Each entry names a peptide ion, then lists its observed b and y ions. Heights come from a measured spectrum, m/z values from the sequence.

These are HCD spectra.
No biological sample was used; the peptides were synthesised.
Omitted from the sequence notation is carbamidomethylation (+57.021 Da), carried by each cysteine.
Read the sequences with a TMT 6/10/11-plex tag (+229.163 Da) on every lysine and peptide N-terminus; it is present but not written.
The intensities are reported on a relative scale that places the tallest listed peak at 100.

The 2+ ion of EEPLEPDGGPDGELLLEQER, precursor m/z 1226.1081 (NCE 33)
- 488.255 | 100 "b2"
- 827.435 | 92 "b5"
- 1039.515 | 51 "b7"
- 1086.579 | 51 "y9"
- 1412.702 | 37 "y13"
- 359.213 | 34 "b1"
- 698.392 | 24 "b4"
- 432.220 | 18 "y3"
- 1624.781 | 17 "y15"
- 175.119 | 15 "y1"
- 1365.637 | 13 "b11"
- 561.263 | 8 "y4"
- 585.308 | 8 "b3"
- 674.347 | 8 "y5"
- 900.515 | 8 "y7"
- 812.894 | 7 "y15^2"
- 787.431 | 5 "y6"
- 982.484 | 4 "y18^2"
- 1153.557 | 4 "b9"
- 1298.659 | 4 "y11"
- 304.162 | 3 "y2"
- 1096.536 | 3 "b8"
- 1355.680 | 3 "y12"
- 924.488 | 2 "b6"
- 1551.701 | 2 "b13"
- 1963.961 | 2 "y18"
- 1029.557 | 1 "y8"
- 1527.729 | 1 "y14"
- 1753.824 | 1 "y16"

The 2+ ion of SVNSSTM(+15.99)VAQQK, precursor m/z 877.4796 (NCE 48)
- 317.202 | 100 "b1"
- 376.276 | 43 "y1"
- 530.314 | 42 "b3"
- 416.271 | 41 "b2"
- 617.346 | 29 "b4"
- 805.425 | 27 "b6"
- 504.334 | 25 "y2"
- 704.378 | 21 "b5"
- 703.430 | 19 "y4"
- 632.393 | 14 "y3"
- 802.498 | 7 "y5"

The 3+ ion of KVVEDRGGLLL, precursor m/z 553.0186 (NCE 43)
- 515.321 | 100 "b5^2"
- 294.218 | 28 "b1^2"
- 628.414 | 26 "y6"
- 132.102 | 21 "y1"
- 245.186 | 16 "y2"
- 343.752 | 16 "b2^2"
- 457.807 | 15 "b4^2"
- 743.441 | 14 "y7"
- 393.286 | 13 "b3^2"
- 1070.620 | 13 "y10"
- 872.484 | 12 "y8"
- 971.552 | 10 "y9"
- 650.393 | 9 "b8^2"
- 706.935 | 9 "b9^2"
- 587.428 | 3 "b1"

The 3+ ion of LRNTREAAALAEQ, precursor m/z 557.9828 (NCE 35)
- 147.076 | 100 "y1"
- 663.396 | 95 "b10^2"
- 698.915 | 85 "b11^2"
- 606.854 | 75 "b9^2"
- 763.436 | 69 "b12^2"
- 500.298 | 20 "b6^2"
- 571.336 | 15 "b8^2"
- 276.119 | 5 "y2"
- 435.777 | 5 "b5^2"
- 535.817 | 5 "b7^2"
- 250.181 | 3 "b2^2"
- 347.156 | 3 "y3"
- 499.355 | 3 "b2"

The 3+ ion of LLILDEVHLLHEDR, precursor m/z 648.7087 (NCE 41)
- 797.533 | 100 "b5"
- 926.576 | 88 "b6"
- 569.422 | 77 "b3"
- 456.338 | 74 "b2"
- 669.331 | 70 "y5"
- 782.416 | 62 "y6"
- 175.119 | 61 "y1"
- 343.254 | 41 "b1"
- 556.247 | 40 "y4"
- 290.146 | 31 "y2"
- 1025.644 | 31 "b7"
- 919.474 | 28 "y7"
- 682.506 | 27 "b4"
- 419.188 | 13 "y3"
- 460.241 | 12 "y7^2"
- 581.855 | 10 "b8^2"
- 278.627 | 6 "y4^2"
- 1018.543 | 5 "y8"
- 1262.612 | 4 "y10"
- 1147.585 | 3 "y9"
- 1375.696 | 3 "y11"
- 335.169 | 2 "y5^2"
- 391.711 | 2 "y6^2"
- 638.397 | 2 "b9^2"
- 1488.781 | 2 "y12"
- 509.775 | 1 "y8^2"
- 1162.703 | 1 "b8"